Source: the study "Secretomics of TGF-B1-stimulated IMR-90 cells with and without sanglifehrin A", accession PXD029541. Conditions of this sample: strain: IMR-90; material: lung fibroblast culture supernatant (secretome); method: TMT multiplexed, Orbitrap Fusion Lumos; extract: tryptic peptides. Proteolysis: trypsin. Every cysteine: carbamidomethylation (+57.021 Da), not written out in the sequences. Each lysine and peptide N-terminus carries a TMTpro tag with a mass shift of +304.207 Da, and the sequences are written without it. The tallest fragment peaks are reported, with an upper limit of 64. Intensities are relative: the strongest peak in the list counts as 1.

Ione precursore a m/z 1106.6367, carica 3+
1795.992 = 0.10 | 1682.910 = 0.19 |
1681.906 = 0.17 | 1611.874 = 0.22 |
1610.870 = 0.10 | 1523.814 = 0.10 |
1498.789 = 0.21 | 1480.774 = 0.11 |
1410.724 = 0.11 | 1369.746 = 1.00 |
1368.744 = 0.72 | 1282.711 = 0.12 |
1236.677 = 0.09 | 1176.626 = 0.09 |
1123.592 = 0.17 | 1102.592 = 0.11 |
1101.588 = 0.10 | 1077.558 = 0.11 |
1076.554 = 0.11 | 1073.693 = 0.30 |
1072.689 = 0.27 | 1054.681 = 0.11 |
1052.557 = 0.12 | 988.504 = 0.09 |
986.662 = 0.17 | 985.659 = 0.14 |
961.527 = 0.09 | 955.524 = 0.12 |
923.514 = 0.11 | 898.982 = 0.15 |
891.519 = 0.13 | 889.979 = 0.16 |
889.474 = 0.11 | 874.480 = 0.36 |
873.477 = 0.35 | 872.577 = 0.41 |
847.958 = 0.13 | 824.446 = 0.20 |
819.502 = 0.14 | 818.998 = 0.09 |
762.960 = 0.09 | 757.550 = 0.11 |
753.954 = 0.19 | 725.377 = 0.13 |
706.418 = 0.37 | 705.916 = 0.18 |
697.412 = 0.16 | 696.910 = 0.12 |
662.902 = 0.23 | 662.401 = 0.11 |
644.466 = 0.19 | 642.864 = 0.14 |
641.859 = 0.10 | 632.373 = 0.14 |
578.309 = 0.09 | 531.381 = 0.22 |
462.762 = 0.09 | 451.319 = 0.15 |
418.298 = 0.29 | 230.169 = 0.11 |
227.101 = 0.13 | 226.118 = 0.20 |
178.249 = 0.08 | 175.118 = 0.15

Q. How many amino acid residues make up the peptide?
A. Peptide length = 28 residues.

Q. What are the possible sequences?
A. LLLLDLSHNSLLALEPGILDTANVEALR - 99%

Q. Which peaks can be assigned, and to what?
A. 175.118 is y1, 227.101 is internal-EP, 418.298 is b1, 531.381 is b2, 644.466 is b3, 662.401 is b9 2+, 696.910 is b10-H2O 2+, 697.412 is b10-H2O 2+ isotope, 705.916 is b10 2+, 757.550 is b4, 818.998 is b12 2+, 819.502 is b12 2+ isotope, 872.577 is b5, 873.477 is y8, 874.480 is y8 isotope, 985.659 is b6, 986.662 is b6 isotope, 988.504 is y9, 1054.681 is b7-H2O, 1072.689 is b7, 1073.693 is b7 isotope, 1101.588 is y10, 1102.592 is y10 isotope, 1368.744 is y13, 1369.746 is y13 isotope, 1610.870 is y15, 1681.906 is y16, 1682.910 is y16 isotope